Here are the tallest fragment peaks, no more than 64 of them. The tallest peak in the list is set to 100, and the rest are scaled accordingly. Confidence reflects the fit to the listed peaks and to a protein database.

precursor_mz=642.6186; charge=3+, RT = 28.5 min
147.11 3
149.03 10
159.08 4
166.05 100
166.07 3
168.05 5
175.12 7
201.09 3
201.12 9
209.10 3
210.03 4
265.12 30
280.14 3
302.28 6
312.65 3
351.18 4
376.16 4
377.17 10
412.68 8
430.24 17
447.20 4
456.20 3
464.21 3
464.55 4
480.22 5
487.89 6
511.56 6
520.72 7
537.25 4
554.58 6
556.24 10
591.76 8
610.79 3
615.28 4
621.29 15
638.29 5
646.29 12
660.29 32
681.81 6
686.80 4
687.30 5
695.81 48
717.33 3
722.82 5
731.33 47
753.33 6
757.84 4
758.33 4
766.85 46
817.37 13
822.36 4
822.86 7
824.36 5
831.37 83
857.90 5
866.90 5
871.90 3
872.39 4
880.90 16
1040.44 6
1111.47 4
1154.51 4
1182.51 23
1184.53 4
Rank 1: NREHSEASEAAHAAAEVM(ox)
Posterior probability: 99%
Error: +0.3 ppm; Intensity explained: 80%; Source protein: PhoD-like phosphatase metallophosphatase domain-containing protein (Esi_0166_0065, D7FMC9); Taxon: Ectocarpus siliculosus; Observed mass: 1924.834 Da
Peak labels:
m/z 166.05: y1+
m/z 265.12: y2+
m/z 537.25: b4+
m/z 312.65: b5++
m/z 753.33: b6+
m/z 377.17: b6++
m/z 824.36: b7+
m/z 412.68: b7++
m/z 456.20: b8++
m/z 1040.44: b9+
m/z 520.72: b9++
m/z 1111.47: b10+
m/z 556.24: b10++
m/z 1182.51: b11+
m/z 591.76: b11++
m/z 660.29: b12++
m/z 695.81: b13++
m/z 731.33: b14++
m/z 766.85: b15++
m/z 831.37: b16++
m/z 880.90: b17++
m/z 201.12: y2-CH4SO+
m/z 376.16: y3-H2O+
m/z 447.20: y4-H2O+
m/z 686.80: b13-H2O++
m/z 687.30: b13-NH3++
m/z 722.82: b14-NH3++
m/z 757.84: b15-H2O++
m/z 758.33: b15-NH3++
m/z 822.36: b16-H2O++
m/z 822.86: b16-NH3++
m/z 871.90: b17-H2O++
m/z 872.39: b17-NH3++
m/z 621.29: precursor-CH4SO+++
m/z 159.08: int(AS)
m/z 201.09: int(EA)
m/z 209.10: int(AH)
m/z 280.14: int(AAH)
m/z 351.18: int(AAHA)

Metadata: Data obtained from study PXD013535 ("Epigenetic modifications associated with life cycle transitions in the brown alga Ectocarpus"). The biological source of the sample is Ectocarpus siliculosus. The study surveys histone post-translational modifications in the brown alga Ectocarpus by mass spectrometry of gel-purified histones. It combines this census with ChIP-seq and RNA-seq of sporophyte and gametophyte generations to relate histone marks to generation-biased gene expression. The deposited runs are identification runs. Sample conditions: strain: Ec32; material: histones from isolated nuclei; extract: acid-extracted histones, SDS-PAGE gel band, protease digest. Proteins were cut into peptides with trypsin. Instrument and fragmentation method: Q Exactive HF-X, HCD.